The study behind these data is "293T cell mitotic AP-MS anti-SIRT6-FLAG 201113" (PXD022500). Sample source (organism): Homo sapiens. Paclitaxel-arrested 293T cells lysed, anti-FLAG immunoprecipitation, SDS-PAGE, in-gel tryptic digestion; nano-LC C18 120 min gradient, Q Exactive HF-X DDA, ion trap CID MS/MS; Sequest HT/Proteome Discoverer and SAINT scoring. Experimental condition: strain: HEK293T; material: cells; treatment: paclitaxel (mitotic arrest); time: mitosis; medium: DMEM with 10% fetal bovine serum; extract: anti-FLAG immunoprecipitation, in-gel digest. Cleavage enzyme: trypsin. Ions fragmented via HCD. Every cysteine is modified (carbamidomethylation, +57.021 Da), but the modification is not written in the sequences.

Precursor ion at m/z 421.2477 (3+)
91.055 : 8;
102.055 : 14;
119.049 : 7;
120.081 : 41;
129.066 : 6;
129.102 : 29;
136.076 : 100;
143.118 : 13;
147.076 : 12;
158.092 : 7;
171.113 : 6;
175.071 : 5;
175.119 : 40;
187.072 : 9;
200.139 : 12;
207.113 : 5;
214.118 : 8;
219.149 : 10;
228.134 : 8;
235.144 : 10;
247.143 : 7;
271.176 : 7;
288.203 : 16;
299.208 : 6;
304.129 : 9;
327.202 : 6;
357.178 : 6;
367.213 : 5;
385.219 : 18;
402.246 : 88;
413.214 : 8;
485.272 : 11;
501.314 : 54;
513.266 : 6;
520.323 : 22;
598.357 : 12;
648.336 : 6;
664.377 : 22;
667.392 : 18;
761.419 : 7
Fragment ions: 102.055 = E immonium, 136.076 = Y immonium, 143.118 = int GI-CO, 158.092 = y1-NH3, 171.113 = int GI, 175.119 = y1, 187.072 = int GE, 200.139 = int NI-CO, 214.118 = int VN, 228.134 = int NI, 271.176 = y2-NH3, 288.203 = y2, 299.208 = b3, 327.202 = int VNI, 357.178 = int GIGE, 385.219 = y3-NH3, 402.246 = y3, 501.314 = y4, 598.357 = b6, 664.377 = y5, 761.419 = b7
Candidate: LKGIGEYVNIR (high)
Mods: none
Molecular formula: C57H96N16O16
Theoretical neutral mass: 1260.7190 Da
Precursor error: +1.8 ppm
Bonds covered: 6 of 10
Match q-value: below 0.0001
Protein's organism: Homo sapiens
Residues the ladder does not order: L1-G3, I4-E6